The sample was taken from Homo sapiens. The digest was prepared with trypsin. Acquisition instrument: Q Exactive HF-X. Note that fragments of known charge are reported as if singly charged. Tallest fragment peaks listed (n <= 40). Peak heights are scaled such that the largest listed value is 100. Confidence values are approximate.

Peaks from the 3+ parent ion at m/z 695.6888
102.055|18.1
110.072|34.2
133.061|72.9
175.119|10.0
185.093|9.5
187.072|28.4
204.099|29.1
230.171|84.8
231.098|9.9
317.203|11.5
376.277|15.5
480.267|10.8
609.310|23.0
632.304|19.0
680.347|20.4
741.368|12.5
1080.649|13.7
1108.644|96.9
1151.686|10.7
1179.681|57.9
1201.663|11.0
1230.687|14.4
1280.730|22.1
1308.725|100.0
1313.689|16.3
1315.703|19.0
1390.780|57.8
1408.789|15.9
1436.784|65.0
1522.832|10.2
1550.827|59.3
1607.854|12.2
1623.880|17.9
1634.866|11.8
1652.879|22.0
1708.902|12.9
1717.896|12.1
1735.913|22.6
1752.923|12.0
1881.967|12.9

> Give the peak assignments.
y1 +N	133.061
y2 +A	204.099
b1 +(tmt)-S	317.203
b2 +Y	480.267
b3 +E	609.310
b4 +A	680.347
b6 +AK(tmt)	1108.644
b7 +A	1179.681
b8 +E	1308.725
b9 +Q	1436.784
b10 +N	1550.827
b12 +TT	1752.923
b13 +E	1881.967
y2-NH3	187.072
a6	1080.649
a7	1151.686
a8	1280.730
a9	1408.789
a10	1522.832
TE internal	231.098
imm. E	102.055
whole tag	230.171

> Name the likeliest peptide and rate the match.
(tmt)-SYEAAK(tmt)AEQNTTEAN (99%)

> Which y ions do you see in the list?
y1 and y2.